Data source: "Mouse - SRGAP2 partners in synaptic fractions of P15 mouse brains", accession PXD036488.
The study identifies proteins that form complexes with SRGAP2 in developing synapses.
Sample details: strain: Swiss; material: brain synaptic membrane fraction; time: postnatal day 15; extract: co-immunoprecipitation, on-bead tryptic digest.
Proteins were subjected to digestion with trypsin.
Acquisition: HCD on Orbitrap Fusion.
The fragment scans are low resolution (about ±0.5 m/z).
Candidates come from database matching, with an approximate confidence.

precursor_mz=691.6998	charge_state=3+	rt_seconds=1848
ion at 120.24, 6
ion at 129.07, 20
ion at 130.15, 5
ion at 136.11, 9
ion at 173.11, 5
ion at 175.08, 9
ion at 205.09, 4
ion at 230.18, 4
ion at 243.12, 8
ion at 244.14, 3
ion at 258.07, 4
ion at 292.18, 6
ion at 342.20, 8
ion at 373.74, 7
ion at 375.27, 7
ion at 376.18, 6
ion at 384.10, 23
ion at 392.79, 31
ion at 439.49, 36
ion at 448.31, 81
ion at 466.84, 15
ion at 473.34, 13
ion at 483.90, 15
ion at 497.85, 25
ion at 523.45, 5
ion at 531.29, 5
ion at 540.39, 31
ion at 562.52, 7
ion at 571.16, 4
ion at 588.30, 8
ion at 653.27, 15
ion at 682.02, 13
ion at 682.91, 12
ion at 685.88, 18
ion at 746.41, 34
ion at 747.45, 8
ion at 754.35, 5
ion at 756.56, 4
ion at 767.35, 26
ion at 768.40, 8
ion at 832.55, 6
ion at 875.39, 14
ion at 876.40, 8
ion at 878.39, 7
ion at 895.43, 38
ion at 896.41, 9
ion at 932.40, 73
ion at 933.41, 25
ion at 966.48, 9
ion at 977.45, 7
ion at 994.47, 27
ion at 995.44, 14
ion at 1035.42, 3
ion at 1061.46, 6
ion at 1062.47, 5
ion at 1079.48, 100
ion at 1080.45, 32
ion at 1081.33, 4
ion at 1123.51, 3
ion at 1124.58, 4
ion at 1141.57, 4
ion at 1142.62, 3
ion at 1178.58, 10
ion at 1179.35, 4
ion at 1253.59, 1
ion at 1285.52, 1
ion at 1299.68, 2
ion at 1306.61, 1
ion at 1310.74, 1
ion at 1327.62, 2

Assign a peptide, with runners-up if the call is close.
QGRPTINQVFGEGTDAVKR, probability 99%

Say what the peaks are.
175.08  y1+
473.34  y4+
588.30  y5+
746.41  y7+
373.74  y7++
875.39  y8+
932.40  y9+
466.84  y9++
1079.48  y10+
540.39  y10++
1178.58  y11+
1306.61  y12+
342.20  b3+
653.27  b6+
895.43  b8+
448.31  b8++
994.47  b9+
497.85  b9++
1141.57  b10+
1327.62  b12+
1061.46  y10-H2O+
531.29  y10-H2O++
878.39  b8-NH3+
977.45  b9-NH3+
1123.51  b10-H2O+
1124.58  b10-NH3+
966.48  a9+
384.10  b7++ or y3-H2O+
767.35  b7+ or y14++
685.88  parent-H2O+++
747.45  y7+ M+1
876.40  y8+ M+1
896.41  b8+ M+1
933.41  y9+ M+1
995.44  b9+ M+1
1080.45  y10+ M+1
1142.62  b10+ M+1

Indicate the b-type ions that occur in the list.
b3, b6, b8, b9, b10 and b12.

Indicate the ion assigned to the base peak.
The peak at m/z 1079.48 belongs to y10+, i.e. the last 10 residues (FGEGTDAVKR), charge 1+.

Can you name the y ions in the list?
y1, y4, y5, y7, y8, y9, y10, y11 and y12.

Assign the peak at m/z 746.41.
For m/z 746.41, the assignment is y7+: the last 7 residues (GTDAVKR), charge 1+.